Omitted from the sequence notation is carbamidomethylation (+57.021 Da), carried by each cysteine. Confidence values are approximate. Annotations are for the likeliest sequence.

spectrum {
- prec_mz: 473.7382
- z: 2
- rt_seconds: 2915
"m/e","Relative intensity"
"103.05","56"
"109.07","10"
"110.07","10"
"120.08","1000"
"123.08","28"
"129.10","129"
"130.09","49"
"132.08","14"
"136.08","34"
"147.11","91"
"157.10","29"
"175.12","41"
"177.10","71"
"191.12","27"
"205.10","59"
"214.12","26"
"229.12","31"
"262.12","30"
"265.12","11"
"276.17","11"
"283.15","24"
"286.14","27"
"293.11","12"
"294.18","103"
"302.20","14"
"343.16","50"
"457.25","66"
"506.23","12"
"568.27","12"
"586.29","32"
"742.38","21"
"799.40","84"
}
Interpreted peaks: 147.11 (y1 +K), 294.18 (y2 +F), 457.25 (y3 +Y), 586.29 (y4 +E), 742.38 (y6 +GV), 799.40 (y7 +G), 205.10 (b2 +FG), 262.12 (b3 +G), 129.10 (y1-H2O), 130.09 (y1-NH3), 276.17 (y2-H2O), 568.27 (y4-H2O), 177.10 (a2), 157.10 (internal GV), 214.12 (internal GGV), 229.12 (internal VE), 265.12 (internal EY-CO), 286.14 (internal GVE), 293.11 (internal EY), 343.16 (internal GGVE), 120.08 (immonium F), 136.08 (immonium Y)
Matches: {"FGGVEYFK": 0.99}
Modified residues: none
Calculated monoisotopic mass: 945.4596 Da
Precursor error: +2.4 ppm
Protein match: Mitochondrial phosphate carrier protein (PTTT1_LOCUS47326, A0A8J9SF90)
Position in protein: 40-47
Organism: Phaeodactylum tricornutum
Measured neutral mass: 945.462 Da
Stretches of unproven order: none

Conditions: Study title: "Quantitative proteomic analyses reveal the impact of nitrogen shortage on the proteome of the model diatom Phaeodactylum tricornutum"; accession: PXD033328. Sample from Phaeodactylum tricornutum. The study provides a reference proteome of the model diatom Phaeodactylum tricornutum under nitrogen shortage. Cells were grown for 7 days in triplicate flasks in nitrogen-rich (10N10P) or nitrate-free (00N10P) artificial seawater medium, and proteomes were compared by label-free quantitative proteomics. The sample: strain: Pt1 CCMP2561; material: cells; time: 7 days. The protease here was trypsin. Peptides were fragmented with HCD and the spectra were recorded on Q Exactive HF.